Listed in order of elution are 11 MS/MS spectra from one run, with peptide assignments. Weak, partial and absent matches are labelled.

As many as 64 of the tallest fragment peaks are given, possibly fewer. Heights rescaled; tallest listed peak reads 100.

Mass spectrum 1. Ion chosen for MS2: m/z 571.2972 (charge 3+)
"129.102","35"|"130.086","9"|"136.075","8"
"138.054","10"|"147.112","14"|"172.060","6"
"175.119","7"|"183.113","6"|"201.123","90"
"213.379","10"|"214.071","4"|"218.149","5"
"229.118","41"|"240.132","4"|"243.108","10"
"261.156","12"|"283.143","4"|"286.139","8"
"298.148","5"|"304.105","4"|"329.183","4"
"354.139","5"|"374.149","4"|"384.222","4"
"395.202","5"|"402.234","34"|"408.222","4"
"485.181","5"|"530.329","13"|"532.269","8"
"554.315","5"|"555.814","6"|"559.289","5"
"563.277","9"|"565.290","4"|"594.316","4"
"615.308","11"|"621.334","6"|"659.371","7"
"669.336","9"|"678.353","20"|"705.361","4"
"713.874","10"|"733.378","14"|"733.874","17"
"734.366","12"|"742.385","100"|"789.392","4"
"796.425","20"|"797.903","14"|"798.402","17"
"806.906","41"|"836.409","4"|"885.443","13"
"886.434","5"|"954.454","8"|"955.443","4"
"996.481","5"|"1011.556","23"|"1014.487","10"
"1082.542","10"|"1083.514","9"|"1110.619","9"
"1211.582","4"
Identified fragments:
- 742.385: y14^2
- 201.123: a2
- 806.906: y15^2
- 229.118: b2
- 129.102: y1-H2O
- 402.234: y4
- 1011.556: y9
- 678.353: y12^2
- 796.425: y7
- 798.402: y15-H2O^2 iso1
- 733.874: y14-NH3^2
- 147.112: y1
- 733.378: y14-H2O^2
- 797.903: y15-H2O^2
- 530.329: y5
- 243.108: GAN internal
- 713.874: y13^2
- 130.086: y1-NH3
- 1110.619: y10
- 286.139: b3
- 659.371: y6
- 555.814: y10^2
- 621.334: y11^2
- 395.202: KHE internal
- 218.149: y2
- 384.222: y4-H2O
- 374.149: GANM internal
- 705.361: y13-NH3^2
- 565.290: p-H2O^3
Top candidate: VEGANMVSKHEKPSAK
Posterior probability: 0.99
Cleavages seen: 13 of 15

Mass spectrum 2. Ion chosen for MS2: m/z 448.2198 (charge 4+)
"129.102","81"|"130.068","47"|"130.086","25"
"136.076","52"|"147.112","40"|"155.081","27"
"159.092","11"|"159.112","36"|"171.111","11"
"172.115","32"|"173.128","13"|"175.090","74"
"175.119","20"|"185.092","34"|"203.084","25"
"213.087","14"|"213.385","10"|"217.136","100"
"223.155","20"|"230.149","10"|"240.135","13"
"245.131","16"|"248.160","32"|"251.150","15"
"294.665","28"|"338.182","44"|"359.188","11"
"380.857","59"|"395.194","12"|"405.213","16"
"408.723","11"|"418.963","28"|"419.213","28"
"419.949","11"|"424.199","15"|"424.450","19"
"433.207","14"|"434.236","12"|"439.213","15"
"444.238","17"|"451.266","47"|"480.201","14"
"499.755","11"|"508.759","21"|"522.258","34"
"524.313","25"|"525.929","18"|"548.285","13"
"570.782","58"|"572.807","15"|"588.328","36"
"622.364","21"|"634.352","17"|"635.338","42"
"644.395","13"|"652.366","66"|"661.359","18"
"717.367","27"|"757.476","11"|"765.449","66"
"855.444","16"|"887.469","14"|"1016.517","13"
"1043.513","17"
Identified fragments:
- 136.076: immonium Y
- 451.266: y3
- 338.182: y2
- 588.328: y4
- 185.092: a2
- 419.213: y14^4 iso1
- 294.665: y4^2
- 418.963: y14^4
- 717.367: y5
- 508.759: y8^2
- 175.119: y1
- 525.929: y13^3
- 444.238: y7^2
- 572.807: y9^2
- 213.087: b2
- 887.469: y7
- 1016.517: y8
- 434.236: y3-NH3
- 499.755: y8-H2O^2
- 359.188: y5^2
- 408.723: y6^2
Top candidate: DPTNSEKEAVEHIYR via the M+2 peak
Posterior probability: 0.95
Alternatives: DPTN(deam)SEKEAVEHIYR via the M+1 peak (0.05)
Cleavages seen: 11 of 14

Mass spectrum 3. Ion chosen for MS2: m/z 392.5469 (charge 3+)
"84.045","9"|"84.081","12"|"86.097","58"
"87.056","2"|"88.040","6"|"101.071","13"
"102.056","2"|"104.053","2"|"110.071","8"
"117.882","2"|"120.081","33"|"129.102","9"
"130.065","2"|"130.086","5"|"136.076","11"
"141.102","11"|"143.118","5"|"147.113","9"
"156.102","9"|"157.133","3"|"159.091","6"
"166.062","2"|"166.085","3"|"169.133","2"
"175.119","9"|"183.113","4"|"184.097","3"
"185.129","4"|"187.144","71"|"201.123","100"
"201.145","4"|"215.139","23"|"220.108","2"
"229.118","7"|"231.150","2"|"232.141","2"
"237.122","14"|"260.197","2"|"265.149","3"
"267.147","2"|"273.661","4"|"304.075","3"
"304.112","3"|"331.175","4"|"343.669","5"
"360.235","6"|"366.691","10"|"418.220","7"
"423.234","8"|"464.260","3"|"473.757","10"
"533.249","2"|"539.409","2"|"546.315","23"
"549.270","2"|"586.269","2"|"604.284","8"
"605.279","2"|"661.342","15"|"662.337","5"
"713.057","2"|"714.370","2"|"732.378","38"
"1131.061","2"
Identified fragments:
- 201.123: a2
- 187.144: IT-CO internal
- 86.097: immonium L/I
- 732.378: y6
- 215.139: IT internal
- 546.315: y4
- 661.342: y5
- 84.081: immonium K-NH3
- 473.757: y8^2
- 366.691: y6^2
- 129.102: y1-H2O
- 147.113: y1
- 423.234: y7^2
- 229.118: b2
- 88.040: a1
- 159.091: immonium W
- 360.235: y3
- 130.086: y1-NH3
- 273.661: y4^2
- 331.175: y5^2
- 185.129: LA internal
- 157.133: LA-CO internal
- 265.149: y4-NH3^2
- 714.370: y6-H2O
Top candidate: DITLADWGRK via the M+1 peak
Posterior probability: 0.99
Cleavages seen: 7 of 9

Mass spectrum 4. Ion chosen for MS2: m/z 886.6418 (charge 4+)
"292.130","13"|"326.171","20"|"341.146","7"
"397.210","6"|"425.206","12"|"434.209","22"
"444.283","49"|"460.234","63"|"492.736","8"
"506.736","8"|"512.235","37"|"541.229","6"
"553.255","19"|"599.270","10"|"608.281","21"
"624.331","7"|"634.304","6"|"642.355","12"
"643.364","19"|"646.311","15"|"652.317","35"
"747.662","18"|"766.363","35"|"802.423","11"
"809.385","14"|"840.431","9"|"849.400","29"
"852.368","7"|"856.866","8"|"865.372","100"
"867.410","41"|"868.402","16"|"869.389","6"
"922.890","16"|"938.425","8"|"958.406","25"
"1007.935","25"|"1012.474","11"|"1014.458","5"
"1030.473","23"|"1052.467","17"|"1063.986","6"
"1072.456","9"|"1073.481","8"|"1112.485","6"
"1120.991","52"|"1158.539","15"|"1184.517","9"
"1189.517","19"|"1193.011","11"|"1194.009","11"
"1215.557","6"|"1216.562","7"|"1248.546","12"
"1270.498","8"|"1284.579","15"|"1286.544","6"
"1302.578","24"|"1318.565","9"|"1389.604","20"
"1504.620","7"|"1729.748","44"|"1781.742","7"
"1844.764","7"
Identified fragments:
- 865.372: y14^2
- 460.234: y4
- 1120.991: y19^2
- 1729.748: y14
- 867.410: b7
- 512.235: PEVAD internal
- 652.317: b5
- 766.363: b6
- 849.400: b7-H2O
- 958.406: y16^2
- 1007.935: y17^2
- 1302.578: b11
- 1030.473: b8
- 434.209: b7^2
- 608.281: b10^2
- 1389.604: y11
- 326.171: PEV internal
- 1189.517: y9
- 553.255: b4
- 747.662: y19^3
- 1052.467: y8
- 922.890: y15^2
- 646.311: y5
- 1284.579: b11-H2O
- 1158.539: b9
- 809.385: y6
- 292.130: YQ internal
- 425.206: b7-H2O^2
- 1248.546: y22-NH3^2
- 1012.474: b8-H2O
- 1193.011: y21^2
- 599.270: b10-H2O^2
- 1072.456: y18^2
- 1318.565: y10
- 1184.517: y21-NH3^2
- 506.736: b8-H2O^2
- 938.425: y7
- 856.866: y14-NH3^2
- 341.146: DPQ internal
- 1504.620: y12
- 1844.764: y15
- 1216.562: b10 iso1
- 1215.557: b10
- 1112.485: y19-NH3^2
- 634.304: b5-H2O
- 397.210: PEVA internal
- 541.229: PQDAE internal
Top candidate: HTQWVNTYQGSPEVADPQDAEHNEYWPMGR via the M+1 peak
Posterior probability: 0.99
Cleavages seen: 22 of 29

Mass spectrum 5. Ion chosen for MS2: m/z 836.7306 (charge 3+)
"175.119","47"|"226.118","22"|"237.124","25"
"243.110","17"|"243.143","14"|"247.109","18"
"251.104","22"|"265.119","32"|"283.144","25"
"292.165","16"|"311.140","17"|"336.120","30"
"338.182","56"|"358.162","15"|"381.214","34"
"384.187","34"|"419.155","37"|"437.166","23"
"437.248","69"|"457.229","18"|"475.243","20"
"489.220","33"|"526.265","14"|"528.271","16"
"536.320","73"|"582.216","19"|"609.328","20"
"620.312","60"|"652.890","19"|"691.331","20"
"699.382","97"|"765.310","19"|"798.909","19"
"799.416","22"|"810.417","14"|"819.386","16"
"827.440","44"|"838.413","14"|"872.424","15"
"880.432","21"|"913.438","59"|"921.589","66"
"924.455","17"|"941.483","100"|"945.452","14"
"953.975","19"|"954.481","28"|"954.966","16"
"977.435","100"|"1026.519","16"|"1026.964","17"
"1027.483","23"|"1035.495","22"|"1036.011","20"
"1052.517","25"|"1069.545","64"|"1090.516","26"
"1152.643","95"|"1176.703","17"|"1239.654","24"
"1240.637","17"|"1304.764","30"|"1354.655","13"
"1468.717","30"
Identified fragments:
- 941.483: y7
- 699.382: y5
- 536.320: y4
- 437.248: y3
- 1069.545: y8
- 338.182: y2
- 175.119: y1
- 827.440: y6
- 419.155: b4-H2O
- 265.119: YT internal
- 1468.717: y12
- 336.120: b3
- 954.481: y15^2 iso1
- 237.124: YT-CO internal
- 283.144: YF-CO internal
- 1052.517: y8-NH3
- 1239.654: y10
- 437.166: b4
- 799.416: y13^2 iso1
- 1035.495: y16^2
- 880.432: y14^2
- 953.975: y15^2
- 798.909: y13^2
- 582.216: b5-H2O
- 247.109: YT-H2O internal
- 311.140: YF internal
- 924.455: y7-NH3
- 243.110: QN internal
- 1026.964: b17-NH3^2
- 292.165: YK internal
- 945.452: y15-NH3^2
- 810.417: y6-NH3
- 243.143: KN internal
Top candidate: GDYTYFYKNDGLQNQYVVYR via the M+2 peak
Posterior probability: 0.99
Cleavages seen: 15 of 19

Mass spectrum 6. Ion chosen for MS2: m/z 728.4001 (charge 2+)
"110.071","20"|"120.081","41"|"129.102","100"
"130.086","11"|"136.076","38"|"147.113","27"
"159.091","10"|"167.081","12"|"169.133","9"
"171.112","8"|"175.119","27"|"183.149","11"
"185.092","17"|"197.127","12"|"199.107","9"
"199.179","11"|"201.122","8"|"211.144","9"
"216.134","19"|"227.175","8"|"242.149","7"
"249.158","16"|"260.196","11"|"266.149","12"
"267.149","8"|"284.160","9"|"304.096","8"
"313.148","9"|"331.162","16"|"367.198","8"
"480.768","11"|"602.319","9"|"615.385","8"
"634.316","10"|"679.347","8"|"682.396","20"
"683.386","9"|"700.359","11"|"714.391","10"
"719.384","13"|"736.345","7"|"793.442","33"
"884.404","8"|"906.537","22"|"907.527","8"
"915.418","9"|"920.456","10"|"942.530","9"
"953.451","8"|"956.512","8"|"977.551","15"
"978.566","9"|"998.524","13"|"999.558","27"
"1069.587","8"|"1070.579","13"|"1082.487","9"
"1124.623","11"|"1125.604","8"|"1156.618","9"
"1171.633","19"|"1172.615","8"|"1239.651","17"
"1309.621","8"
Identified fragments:
- 129.102: y1-H2O
- 120.081: immonium F
- 136.076: immonium Y
- 793.442: y7
- 147.113: y1
- 906.537: y8
- 216.134: b2
- 1239.651: y11
- 331.162: b3
- 977.551: y9
- 719.384: b7
- 480.768: y9-NH3^2
- 1124.623: y10
- 130.086: y1-NH3
- 260.196: y2
- 313.148: b3-H2O
- 199.107: b2-NH3
- 242.149: ALG internal
Top candidate: SKDFALGYAELLK via the M+1 peak
Posterior probability: 0.99
Cleavages seen: 8 of 12

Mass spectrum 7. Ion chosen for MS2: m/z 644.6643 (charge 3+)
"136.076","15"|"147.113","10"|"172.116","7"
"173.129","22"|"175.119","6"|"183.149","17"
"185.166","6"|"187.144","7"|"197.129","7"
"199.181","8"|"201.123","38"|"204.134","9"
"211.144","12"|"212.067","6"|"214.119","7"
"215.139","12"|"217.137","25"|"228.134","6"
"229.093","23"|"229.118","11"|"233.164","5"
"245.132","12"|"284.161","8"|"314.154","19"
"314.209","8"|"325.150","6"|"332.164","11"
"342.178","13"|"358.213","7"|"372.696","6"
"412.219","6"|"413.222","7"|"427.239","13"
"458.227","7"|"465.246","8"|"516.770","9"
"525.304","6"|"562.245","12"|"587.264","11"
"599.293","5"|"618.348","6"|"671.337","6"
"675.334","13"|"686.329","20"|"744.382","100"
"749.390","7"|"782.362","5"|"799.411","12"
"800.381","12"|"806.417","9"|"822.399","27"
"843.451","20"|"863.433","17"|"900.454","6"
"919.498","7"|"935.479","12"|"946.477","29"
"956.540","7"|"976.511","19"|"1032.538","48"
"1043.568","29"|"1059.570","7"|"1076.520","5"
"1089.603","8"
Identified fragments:
- 1032.538: y9
- 201.123: a2
- 822.399: y7
- 686.329: b7
- 675.334: y6
- 562.245: y5
- 800.381: b8
- 935.479: y8
- 587.264: b6
- 229.118: b2
- 147.113: y1
- 516.770: y9^2
- 358.213: PLF internal
- 458.227: b5
- 782.362: b8-H2O
Top candidate: VETGAEVNVPLFINEGDK via the M+1 peak
Posterior probability: 0.99
Cleavages seen: 11 of 17

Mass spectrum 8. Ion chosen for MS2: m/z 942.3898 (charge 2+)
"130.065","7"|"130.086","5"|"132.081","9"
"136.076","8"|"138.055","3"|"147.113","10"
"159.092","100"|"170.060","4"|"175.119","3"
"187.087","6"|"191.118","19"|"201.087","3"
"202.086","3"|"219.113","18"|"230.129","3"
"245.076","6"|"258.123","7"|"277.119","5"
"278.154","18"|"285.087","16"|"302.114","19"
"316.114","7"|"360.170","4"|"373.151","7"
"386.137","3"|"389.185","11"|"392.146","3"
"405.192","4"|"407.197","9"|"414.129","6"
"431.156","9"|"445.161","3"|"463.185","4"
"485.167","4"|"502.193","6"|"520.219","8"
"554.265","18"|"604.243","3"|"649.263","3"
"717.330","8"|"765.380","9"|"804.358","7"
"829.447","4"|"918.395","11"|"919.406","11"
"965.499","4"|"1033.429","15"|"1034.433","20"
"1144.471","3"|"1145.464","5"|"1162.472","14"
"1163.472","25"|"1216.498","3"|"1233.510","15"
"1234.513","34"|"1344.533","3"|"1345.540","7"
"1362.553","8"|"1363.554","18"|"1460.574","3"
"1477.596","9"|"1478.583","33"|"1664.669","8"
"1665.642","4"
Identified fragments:
- 159.092: immonium W
- 1234.513: y10 iso1
- 1163.472: y9 iso1
- 1034.433: y8 iso1
- 302.114: WD internal
- 191.118: a2
- 278.154: y2
- 1363.554: y11 iso1
- 554.265: y4
- 219.113: b2
- 1233.510: y10
- 1033.429: y8
- 1162.472: y9
- 919.406: y7 iso1
- 389.185: y3-H2O
- 918.395: y7
- 147.113: y1
- 407.197: y3
- 431.156: WDE internal
- 136.076: immonium Y
- 717.330: y5
- 520.219: b4
- 1362.553: y11
- 804.358: y6
- 258.123: AW internal
- 1345.540: y11-H2O iso1
- 316.114: DEA internal
- 373.151: AWD internal
- 245.076: DE internal
- 502.193: AWDE internal
- 277.119: FE internal
- 130.086: y1-NH3
- 405.192: b3
- 1344.533: y11-H2O
- 649.263: b5
- 230.129: AW-CO internal
- 201.087: EA internal
- 1144.471: y9-H2O
Top candidate: FAWDEAEDNSYFEMK via the M+2 peak
Posterior probability: 0.99
Cleavages seen: 13 of 14

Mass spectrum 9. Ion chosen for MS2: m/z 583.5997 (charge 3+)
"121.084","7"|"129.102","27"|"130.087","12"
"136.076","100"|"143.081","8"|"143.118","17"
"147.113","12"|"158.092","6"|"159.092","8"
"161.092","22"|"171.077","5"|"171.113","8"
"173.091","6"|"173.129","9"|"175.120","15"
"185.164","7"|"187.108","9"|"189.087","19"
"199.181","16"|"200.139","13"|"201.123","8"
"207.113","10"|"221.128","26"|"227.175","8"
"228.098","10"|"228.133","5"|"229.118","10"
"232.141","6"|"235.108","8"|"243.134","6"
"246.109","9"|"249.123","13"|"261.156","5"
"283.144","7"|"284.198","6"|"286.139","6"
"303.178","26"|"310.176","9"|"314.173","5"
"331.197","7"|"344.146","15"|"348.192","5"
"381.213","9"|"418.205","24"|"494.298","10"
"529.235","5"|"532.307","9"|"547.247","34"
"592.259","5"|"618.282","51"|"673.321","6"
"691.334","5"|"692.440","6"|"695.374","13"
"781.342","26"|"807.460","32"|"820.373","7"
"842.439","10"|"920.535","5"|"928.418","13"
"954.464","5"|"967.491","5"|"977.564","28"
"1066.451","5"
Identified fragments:
- 136.076: immonium Y
- 618.282: y6
- 547.247: y5
- 221.128: a2
- 303.178: y3
- 781.342: y7
- 418.205: y4
- 175.120: y1
- 344.146: VED internal
- 928.418: y8
- 249.123: b2
- 229.118: VE internal
- 207.113: YA-CO internal
- 201.123: VE-CO internal
- 235.108: YA internal
- 820.373: b7
- 158.092: y1-NH3
- 232.141: y2
- 673.321: b6-H2O
- 691.334: b6
- 592.259: b5
- 348.192: b3
- 529.235: y9^2
Top candidate: TFVEDVEFYAEDAGR via the M+1 peak
Posterior probability: 0.99
Cleavages seen: 12 of 14

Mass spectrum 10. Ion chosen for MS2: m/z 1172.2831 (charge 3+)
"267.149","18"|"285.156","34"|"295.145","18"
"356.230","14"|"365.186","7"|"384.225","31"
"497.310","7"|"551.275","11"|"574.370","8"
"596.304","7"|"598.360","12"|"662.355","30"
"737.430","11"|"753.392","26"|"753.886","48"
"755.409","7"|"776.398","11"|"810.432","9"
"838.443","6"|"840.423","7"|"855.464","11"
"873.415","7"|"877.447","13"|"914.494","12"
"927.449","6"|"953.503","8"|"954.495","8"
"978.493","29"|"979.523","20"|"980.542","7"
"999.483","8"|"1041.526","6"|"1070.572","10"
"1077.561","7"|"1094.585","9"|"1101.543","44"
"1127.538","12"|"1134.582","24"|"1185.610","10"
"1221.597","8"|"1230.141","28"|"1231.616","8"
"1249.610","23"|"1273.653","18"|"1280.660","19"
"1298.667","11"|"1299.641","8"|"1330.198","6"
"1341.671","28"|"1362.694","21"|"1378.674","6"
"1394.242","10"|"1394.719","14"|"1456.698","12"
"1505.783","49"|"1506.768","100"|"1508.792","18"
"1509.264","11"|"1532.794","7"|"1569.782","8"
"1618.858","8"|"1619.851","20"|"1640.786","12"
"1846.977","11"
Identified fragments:
- 1506.768: y12
- 753.886: y12^2
- 285.156: b3
- 384.225: b4
- 1230.141: y22^2
- 1619.851: y13
- 1280.660: y10
- 1273.653: y23^2
- 267.149: b3-H2O
- 356.230: a4
- 598.360: b6
- 1509.264: y28^2
- 1846.977: y15
- 855.464: b9
- 737.430: y6
- 1394.242: y26^2
- 810.432: y13^2
- 1094.585: y9
- 574.370: y5
- 497.310: b5
- 1077.561: y9-NH3
- 838.443: b9-NH3
- 1330.198: y24^2
Top candidate: GINVITEGALSPSGTGNVNIIPQ(deam)WDELYSAIRK via the M+1 peak
Posterior probability: 0.60
Alternatives: GINVITEGALSPSGTGNVN(deam)IIPQWDELYSAIRK via the M+1 peak (0.20); GINVITEGALSPSGTGN(deam)VNIIPQWDELYSAIRK via the M+1 peak (0.05)

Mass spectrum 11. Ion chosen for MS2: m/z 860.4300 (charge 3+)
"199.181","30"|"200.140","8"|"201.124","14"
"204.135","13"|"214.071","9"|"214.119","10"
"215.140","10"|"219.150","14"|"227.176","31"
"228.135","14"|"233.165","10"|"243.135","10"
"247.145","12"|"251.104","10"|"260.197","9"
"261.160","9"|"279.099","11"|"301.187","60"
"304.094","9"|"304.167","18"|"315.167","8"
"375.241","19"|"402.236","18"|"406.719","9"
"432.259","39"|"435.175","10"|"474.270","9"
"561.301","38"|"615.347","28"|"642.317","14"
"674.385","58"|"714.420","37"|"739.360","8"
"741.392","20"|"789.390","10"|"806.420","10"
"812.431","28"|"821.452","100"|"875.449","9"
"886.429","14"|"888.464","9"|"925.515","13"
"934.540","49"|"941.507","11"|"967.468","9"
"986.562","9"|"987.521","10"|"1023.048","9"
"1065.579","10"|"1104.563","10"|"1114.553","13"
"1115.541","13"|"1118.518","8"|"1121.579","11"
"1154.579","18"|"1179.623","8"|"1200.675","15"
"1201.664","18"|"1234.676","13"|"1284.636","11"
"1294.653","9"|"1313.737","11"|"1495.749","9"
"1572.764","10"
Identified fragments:
- 821.452: y7
- 674.385: y6
- 934.540: y8
- 432.259: y4
- 561.301: y5
- 375.241: y3
- 304.167: b3
- 219.150: a2
- 247.145: b2
- 1121.579: b11
- 1284.636: b12
- 806.420: b8
- 1065.579: y9
- 1572.764: y13
- 789.390: b8-NH3
- 1294.653: y11
- 875.449: b9-H2O
- 1179.623: y10
Top candidate: VFGVFANASIDYDNMLFLEGSLR via the M+1 peak
Posterior probability: 0.99
Cleavages seen: 14 of 22

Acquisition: Biological source: Maribacter sp. MAR_2009_72. The sample: strain: MAR_2009_72 (DSM 29384); material: cells; medium: HaHa_100V with 0.3 g/L casamino acids; treatment: galactose; dose: 2 g/L; time: harvest at OD600 0.25. For digestion, trypsin was used. Instrument = Q Exactive HF; fragmentation = HCD.